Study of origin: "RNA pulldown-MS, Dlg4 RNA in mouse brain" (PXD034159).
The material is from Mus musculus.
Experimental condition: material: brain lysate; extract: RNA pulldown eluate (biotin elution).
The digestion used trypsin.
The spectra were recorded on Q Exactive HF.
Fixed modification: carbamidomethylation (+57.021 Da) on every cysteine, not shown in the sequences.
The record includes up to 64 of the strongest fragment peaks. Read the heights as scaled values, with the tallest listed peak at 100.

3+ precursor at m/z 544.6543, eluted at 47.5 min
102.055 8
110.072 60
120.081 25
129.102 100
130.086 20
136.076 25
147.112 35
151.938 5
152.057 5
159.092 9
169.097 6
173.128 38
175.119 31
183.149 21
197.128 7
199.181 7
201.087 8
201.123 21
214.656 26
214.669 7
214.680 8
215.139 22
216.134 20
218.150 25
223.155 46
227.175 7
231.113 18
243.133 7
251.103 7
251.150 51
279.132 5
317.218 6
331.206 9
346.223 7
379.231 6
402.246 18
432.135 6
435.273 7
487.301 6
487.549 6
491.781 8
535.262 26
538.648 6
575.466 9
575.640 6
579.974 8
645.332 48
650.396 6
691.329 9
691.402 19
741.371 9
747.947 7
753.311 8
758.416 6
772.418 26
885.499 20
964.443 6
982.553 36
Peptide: HLLASKPLGGLPETAK [very strong]
Molecular formula: C74H126N20O21; Theoretical neutral mass: 1630.9406 Da; Matched intensity: 50%; Bonds covered: 8 of 15; Source protein: Dystonin (Dst, Q91ZU6); Position in protein: 6330-6345; Organism: Mus musculus; Observed mass: 1630.941 Da
Labelled peaks: 129.102 (y(1)-H2O) | 110.072 (imm. H) | 251.150 (b(2)) | 223.155 (a(2)) | 982.553 (y(10)) | 147.112 (y(1)) | 772.418 (y(8)) | 218.150 (y(2)) | 201.123 (y(2)-NH3) | 130.086 (y(1)-NH3) | 885.499 (y(9)) | 691.402 (y(14)²⁺) | 102.055 (imm. E) | 491.781 (y(10)²⁺) | 346.223 (b(3)-H2O) | 435.273 (b(4)) | 747.947 (y(15)²⁺) | 650.396 (b(6)) | 538.648 (precursor-H2O³⁺)